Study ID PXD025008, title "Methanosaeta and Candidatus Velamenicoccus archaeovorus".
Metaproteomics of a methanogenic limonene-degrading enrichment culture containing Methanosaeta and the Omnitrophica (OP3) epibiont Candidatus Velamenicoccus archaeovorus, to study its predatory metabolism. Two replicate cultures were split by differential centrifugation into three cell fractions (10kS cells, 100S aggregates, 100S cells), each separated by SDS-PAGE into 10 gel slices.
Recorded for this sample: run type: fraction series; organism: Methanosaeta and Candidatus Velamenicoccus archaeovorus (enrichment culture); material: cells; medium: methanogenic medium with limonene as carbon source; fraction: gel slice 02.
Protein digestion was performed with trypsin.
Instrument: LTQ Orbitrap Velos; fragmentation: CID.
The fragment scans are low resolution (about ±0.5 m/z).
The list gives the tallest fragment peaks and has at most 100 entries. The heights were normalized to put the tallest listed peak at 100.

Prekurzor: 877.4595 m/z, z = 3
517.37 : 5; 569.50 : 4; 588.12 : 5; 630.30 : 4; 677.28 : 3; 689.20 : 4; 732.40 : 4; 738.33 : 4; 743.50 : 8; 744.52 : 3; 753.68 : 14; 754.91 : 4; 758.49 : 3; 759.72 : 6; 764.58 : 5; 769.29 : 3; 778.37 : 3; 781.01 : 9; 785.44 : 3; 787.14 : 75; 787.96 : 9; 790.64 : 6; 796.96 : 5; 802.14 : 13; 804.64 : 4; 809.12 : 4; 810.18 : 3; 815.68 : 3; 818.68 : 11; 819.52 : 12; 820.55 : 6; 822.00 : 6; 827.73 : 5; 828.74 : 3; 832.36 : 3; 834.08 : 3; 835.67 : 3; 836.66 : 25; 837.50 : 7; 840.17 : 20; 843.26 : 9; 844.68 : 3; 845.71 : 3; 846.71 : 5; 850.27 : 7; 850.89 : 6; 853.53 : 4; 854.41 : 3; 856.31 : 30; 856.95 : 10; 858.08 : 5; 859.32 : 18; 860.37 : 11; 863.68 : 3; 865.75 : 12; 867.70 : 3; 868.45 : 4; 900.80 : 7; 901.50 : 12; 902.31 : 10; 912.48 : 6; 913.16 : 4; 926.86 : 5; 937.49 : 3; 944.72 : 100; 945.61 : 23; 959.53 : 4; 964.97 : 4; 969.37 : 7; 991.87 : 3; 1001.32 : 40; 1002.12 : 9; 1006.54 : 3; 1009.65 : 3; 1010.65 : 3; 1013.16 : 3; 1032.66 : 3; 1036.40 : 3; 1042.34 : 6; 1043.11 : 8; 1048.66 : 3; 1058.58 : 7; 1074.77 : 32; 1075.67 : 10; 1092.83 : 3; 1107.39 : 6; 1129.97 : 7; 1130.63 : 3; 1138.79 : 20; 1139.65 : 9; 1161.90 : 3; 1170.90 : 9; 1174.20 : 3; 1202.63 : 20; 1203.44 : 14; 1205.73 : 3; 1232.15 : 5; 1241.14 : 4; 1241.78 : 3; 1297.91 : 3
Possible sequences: {"LLGAQM[+15.9949]ISEVPVSDRVNEM[+15.9949]AVAIR": "confident, 99%"}
Chemical formula: C111H192N32O37S2 | Monoisotopic mass: 2629.3568 Da | Share of listed intensity explained: 43% | Residues whose order the peaks leave open: G3-A4, S8-E9, P11-V16, N17-R24
Marked peaks:
787.14,y14(2+)
836.66,y15(2+)
944.72,y17(2+)
1001.32,y18(2+)
1074.77,y19(2+)
1138.79,y20(2+)
1202.63,y22(2+)
802.14,y22(3+)
630.30,b6
743.50,b7
959.53,b9
1058.58,b10
856.31,b16(2+)
744.52,b7 isotope